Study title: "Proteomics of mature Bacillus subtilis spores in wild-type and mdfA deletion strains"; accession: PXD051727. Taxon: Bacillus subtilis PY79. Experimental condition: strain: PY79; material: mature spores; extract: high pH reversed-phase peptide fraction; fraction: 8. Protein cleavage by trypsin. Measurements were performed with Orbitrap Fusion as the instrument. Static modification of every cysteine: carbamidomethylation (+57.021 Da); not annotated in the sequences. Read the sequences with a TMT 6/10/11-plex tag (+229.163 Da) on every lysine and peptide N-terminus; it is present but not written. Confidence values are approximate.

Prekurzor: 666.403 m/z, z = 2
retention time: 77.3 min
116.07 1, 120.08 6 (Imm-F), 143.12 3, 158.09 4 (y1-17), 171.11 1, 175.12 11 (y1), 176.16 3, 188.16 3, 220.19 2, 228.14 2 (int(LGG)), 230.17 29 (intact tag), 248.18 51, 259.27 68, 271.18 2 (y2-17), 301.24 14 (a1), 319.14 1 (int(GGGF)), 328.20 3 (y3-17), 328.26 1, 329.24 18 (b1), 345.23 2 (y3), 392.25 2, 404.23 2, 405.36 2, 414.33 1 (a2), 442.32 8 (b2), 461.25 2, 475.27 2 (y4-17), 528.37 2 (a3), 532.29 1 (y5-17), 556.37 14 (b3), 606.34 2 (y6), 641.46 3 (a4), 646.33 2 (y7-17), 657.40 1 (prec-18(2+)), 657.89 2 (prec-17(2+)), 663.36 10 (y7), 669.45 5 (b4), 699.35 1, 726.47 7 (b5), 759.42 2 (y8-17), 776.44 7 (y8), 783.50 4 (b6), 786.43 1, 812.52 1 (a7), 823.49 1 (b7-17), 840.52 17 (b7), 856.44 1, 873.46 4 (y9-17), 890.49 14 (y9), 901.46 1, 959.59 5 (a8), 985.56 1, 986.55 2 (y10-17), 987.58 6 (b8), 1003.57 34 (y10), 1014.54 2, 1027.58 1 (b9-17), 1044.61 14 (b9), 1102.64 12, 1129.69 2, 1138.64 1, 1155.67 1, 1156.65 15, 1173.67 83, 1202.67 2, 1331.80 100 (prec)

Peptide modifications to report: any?
No, none.

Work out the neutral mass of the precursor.
With 1.00728 as the proton mass, (m/z − 1.00728) × 2 = 1330.791 Da.

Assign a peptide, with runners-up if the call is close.
VLNLGGGFGIR (0.99)

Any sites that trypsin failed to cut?
None.

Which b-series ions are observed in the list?
b1, b2, b3, b4, b5, b6, b7, b8 and b9.

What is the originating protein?
Diaminopimelate decarboxylase (lysA, P23630), residues 242 to 252.

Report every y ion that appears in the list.
y1, y3, y6, y7, y8, y9 and y10.